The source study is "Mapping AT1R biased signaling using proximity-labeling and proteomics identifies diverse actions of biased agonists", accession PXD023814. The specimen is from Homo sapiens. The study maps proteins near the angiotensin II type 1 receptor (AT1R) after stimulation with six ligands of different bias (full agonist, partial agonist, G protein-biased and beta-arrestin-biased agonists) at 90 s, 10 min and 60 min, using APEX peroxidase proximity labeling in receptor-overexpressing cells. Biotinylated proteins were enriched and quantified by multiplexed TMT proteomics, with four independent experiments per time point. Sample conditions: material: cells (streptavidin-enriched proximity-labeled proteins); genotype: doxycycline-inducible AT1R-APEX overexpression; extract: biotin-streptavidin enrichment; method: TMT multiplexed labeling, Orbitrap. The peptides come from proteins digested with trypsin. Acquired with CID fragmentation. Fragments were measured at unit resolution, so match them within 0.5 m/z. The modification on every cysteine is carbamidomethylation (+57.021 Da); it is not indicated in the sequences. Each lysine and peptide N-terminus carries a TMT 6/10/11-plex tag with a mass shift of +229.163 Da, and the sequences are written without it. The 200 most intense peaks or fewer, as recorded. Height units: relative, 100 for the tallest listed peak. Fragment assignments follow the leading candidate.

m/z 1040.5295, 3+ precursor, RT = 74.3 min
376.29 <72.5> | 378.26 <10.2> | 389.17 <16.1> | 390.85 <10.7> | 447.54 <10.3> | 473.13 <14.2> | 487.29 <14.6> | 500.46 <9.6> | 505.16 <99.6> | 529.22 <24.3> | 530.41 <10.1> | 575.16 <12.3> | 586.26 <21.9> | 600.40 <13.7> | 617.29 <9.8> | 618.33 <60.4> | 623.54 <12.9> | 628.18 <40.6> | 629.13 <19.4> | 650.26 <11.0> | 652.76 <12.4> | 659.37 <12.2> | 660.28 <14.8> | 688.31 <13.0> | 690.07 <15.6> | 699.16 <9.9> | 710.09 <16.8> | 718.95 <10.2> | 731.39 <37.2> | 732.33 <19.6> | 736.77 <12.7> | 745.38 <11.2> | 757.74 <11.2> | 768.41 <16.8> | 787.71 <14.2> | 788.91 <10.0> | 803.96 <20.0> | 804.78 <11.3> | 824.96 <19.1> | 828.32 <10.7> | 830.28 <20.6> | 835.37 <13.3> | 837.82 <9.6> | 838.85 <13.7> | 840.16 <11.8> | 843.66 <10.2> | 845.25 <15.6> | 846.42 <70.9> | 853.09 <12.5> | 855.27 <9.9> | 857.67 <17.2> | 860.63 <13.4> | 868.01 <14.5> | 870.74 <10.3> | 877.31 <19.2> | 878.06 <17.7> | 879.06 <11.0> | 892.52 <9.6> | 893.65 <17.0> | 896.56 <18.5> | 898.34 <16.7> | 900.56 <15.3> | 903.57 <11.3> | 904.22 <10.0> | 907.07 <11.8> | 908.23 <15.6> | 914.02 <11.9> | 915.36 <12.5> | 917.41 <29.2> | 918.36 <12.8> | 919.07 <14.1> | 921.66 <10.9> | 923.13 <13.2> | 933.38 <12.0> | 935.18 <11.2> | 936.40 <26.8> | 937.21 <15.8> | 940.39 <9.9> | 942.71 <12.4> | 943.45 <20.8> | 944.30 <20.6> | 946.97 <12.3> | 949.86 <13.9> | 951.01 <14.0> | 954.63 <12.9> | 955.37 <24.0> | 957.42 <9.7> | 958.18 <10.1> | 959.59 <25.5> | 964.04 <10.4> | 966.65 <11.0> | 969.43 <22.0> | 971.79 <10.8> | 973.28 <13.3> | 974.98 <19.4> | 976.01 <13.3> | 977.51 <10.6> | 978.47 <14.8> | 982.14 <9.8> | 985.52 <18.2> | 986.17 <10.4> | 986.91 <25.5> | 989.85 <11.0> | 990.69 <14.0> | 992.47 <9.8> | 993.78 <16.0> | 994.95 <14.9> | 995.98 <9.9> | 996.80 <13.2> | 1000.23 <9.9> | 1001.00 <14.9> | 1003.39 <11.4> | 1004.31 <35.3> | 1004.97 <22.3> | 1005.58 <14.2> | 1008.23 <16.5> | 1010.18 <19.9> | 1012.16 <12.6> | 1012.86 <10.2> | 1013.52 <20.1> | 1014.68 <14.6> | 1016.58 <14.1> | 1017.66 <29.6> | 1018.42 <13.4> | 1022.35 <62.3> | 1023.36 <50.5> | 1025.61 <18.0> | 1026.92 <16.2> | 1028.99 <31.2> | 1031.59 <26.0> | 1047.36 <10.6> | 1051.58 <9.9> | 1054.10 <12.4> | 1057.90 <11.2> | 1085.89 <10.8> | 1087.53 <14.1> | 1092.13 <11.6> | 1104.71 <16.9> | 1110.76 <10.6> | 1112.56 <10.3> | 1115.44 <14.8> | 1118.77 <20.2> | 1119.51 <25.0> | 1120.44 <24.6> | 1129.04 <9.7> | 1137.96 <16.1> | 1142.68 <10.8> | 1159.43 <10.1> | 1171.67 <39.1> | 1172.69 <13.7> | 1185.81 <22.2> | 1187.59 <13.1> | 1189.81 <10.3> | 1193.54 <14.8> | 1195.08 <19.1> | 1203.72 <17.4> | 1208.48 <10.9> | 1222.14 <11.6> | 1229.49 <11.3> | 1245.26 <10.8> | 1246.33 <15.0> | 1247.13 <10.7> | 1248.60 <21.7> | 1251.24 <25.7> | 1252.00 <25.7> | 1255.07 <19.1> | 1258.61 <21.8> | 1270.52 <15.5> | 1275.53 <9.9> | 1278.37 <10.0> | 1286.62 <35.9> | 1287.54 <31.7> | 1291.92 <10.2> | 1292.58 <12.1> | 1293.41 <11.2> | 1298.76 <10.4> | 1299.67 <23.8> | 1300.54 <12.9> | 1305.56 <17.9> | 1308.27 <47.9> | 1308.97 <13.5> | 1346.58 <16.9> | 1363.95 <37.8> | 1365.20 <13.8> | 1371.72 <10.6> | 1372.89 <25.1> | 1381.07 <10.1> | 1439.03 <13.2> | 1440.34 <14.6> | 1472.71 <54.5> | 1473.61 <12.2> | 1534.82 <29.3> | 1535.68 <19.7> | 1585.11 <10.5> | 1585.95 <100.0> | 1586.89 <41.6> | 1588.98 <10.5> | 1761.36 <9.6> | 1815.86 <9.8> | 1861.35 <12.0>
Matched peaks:
- y1, 376.29
- y2, 505.16
- y3, 618.33
- y4, 731.39
- y5, 846.42
- y6, 959.59
- y7, 1119.51
- y8, 1248.60
- y9, 1305.56
- y11, 1534.82
- y13^2+, 917.41
- y14^2+, 974.98
- y15^2+, 1031.59
- b3, 529.22
- b4, 628.18
- b6, 943.45
- b8, 1171.67
- b9, 1286.62
- b10, 1472.71
- b11, 1585.95
- b14^2+, 936.40
- b15^2+, 1001.00
- b18^2+, 1195.08
- b20^2+, 1308.27
- b21-H2O^2+, 1363.95
- b3 13C, 530.41
- b4 13C, 629.13
- y4 13C, 732.33
- b8 13C, 1172.69
- b9 13C, 1287.54
- b10 13C, 1473.61
- y11 13C, 1535.68
- b11 13C, 1586.89
Possible identities:
- EGLVWEDIDWIDNGECLDLIEK: 0.99
Formula: C134[13C]8H217N29[15N]2O45S
Monoisotopic mass: 3118.5575 Da
Error: +2.9 ppm
Explained intensity: 32%
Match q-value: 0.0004
Neutral mass: 3118.567 Da
Stretches of unproven order: E1-L3, W5-E6, D12-N13